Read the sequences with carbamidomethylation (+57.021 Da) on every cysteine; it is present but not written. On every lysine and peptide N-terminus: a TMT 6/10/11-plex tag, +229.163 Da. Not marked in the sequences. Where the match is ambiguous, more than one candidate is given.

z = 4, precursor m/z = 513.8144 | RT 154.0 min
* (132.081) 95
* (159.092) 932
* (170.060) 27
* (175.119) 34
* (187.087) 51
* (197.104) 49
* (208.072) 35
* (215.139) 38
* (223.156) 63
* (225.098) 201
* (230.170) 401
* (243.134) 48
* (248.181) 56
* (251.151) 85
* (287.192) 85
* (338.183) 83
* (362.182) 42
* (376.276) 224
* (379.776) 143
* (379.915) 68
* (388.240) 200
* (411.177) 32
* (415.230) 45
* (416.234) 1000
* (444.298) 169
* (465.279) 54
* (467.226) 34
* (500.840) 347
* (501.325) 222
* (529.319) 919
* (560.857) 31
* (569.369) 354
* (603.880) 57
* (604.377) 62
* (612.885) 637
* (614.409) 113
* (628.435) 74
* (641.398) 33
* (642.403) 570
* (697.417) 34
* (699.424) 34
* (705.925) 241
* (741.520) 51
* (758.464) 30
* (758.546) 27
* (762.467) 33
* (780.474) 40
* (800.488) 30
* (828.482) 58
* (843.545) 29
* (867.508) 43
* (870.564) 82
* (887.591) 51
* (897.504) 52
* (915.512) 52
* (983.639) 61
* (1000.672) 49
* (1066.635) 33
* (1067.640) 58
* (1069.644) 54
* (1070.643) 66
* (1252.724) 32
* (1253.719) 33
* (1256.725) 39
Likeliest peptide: GEILWSHLELLRK
Confidence in the match: near certain
PTMs: only the fixed ones | Calculated mass: 2051.2297 Da | Precursor error: -0.6 ppm | Intensity explained: 89% | Cleavages seen: 10 of 12 | Species: Homo sapiens
Ions assigned:
* 159.092 = imm W
* 197.104 = internal SH-CO
* 215.139 = internal EI-CO
* 223.156 = internal HL-CO
* 225.098 = internal SH
* 230.170 = tag ion
* 243.134 = internal EI
* 251.151 = internal HL
* 287.192 = b(1)
* 338.183 = internal SHL
* 376.276 = y(1)
* 379.776 = y(4) 2+
* 379.915 = y(7) 3+
* 388.240 = a(2)
* 411.177 = internal WSH
* 416.234 = b(2)
* 444.298 = y(5) 2+
* 467.226 = internal SHLE
* 500.840 = y(6) 2+
* 501.325 = a(3)
* 529.319 = b(3)
* 560.857 = y(7)-NH3 2+
* 569.369 = y(7) 2+
* 603.880 = y(8)-H2O 2+
* 604.377 = y(8)-NH3 2+
* 612.885 = y(8) 2+
* 614.409 = a(4)
* 628.435 = y(3)-NH3
* 642.403 = b(4)
* 697.417 = y(9)-NH3 2+
* 705.925 = y(9) 2+
* 741.520 = y(4)-NH3
* 758.546 = y(4)
* 762.467 = y(10) 2+
* 800.488 = a(5)
* 828.482 = b(5)
* 870.564 = y(5)-NH3
* 887.591 = y(5)
* 897.504 = b(6)-H2O
* 915.512 = b(6)
* 983.639 = y(6)-NH3
* 1000.672 = y(6)

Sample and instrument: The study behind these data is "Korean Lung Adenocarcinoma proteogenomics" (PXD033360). Sampled organism(s): Homo sapiens. Sample conditions: material: lung tissue; clinical group: never-smoker lung adenocarcinoma without EGFR or ALK alteration; extract: tryptic peptides, high-pH reversed-phase fraction, global proteome; fraction: 2. The protease used was trypsin. Instrument: Q Exactive (fragmentation by HCD).